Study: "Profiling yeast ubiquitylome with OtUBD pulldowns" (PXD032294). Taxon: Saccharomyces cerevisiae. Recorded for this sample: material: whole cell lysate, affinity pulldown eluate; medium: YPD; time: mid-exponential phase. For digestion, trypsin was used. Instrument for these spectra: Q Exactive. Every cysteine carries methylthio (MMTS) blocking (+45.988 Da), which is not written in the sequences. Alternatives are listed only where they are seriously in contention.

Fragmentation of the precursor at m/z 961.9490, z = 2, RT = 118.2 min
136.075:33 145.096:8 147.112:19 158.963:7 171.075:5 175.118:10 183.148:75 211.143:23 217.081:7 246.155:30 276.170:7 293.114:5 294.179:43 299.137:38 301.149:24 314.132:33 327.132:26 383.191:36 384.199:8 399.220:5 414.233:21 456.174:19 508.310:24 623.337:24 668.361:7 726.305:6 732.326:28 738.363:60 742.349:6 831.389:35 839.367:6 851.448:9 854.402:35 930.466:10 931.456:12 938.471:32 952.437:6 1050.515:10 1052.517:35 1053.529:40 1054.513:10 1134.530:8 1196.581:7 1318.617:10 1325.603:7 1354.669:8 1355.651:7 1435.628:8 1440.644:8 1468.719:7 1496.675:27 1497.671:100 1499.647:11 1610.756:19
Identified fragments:
- y1 +K, 147.112
- y2 +F, 294.179
- y4 +TI, 508.310
- y5 +D, 623.337
- y6 +N[Deamidated], 738.363
- y7 +I, 851.448
- y8 +S, 938.471
- y13, 1496.675
- b2 +TD, 217.081
- b3 +P, 314.132
- y2-H2O, 276.170
- internal-DPIG, 383.191
What it could be:
1. TDPIGDEEQSIN[Deamidated]DTIFK (prob. 0.99)
Chemical formula: C82H127N19O34; Theoretical neutral mass: 1921.8793 Da; Mass error: +2.2 ppm; Share of listed intensity explained: 29%; Cleavages seen: 10 of 16; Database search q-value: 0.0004; From protein: Isoleucine--tRNA ligase, cytoplasmic (ILS1, P09436); Residues: 1050-1066; Observed mass: 1921.883 Da; Residues whose order the peaks leave open: T1-D2, G5-Q9, T14-I15